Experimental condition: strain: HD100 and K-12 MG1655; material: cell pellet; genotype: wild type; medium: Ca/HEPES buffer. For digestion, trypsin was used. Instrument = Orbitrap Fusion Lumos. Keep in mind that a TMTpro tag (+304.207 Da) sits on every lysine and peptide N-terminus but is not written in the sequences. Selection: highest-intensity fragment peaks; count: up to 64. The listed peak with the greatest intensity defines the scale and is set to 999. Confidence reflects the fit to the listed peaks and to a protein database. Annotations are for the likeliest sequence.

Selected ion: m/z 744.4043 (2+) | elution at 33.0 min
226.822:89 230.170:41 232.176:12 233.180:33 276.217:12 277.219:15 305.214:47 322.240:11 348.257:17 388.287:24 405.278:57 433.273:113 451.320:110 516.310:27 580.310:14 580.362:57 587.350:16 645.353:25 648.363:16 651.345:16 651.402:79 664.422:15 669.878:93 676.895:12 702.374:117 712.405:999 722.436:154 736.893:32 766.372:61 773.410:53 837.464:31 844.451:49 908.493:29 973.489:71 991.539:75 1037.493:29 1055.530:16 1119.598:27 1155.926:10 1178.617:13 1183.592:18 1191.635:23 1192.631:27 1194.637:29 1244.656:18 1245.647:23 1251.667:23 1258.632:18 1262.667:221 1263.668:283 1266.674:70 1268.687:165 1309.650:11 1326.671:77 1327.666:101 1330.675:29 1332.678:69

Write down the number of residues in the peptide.
Peptide length = 8 residues.

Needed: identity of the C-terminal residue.
Lysine, i.e. K.

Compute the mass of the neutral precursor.
A neutral mass of 1486.794 Da follows from (m/z − 1.00728) × 2.

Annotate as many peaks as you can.
451.320 y1 +K, 580.362 y2 +E, 651.402 y3 +A, 722.436 y4 +A, 837.464 y5 +D, 908.493 y6 +A, 1055.530 y7 +M(ox), 433.273 b1 +Q, 580.310 b2 +M(ox), 651.345 b3 +A, 766.372 b4 +D, 1037.493 b7 +AAE, 991.539 y7-CH4SO, 516.310 b2-CH4SO, 587.350 b3-CH4SO, 702.374 b4-CH4SO, 773.410 b5-CH4SO, 844.451 b6-CH4SO, 973.489 b7-CH4SO, 405.278 a1, 712.405 parent-CH4SO^2, 305.214 whole tag

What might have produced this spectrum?
QM(ox)ADAAEK
ID confidence: 99%
Alternative assignments: none found

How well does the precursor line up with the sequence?
The deviation from the calculated m/z of 744.4046 is -0.4 ppm.

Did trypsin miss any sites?
No missed sites.

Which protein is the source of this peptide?
Putative hydrolase (Bd0978, Q6MP85), residues 146 to 153.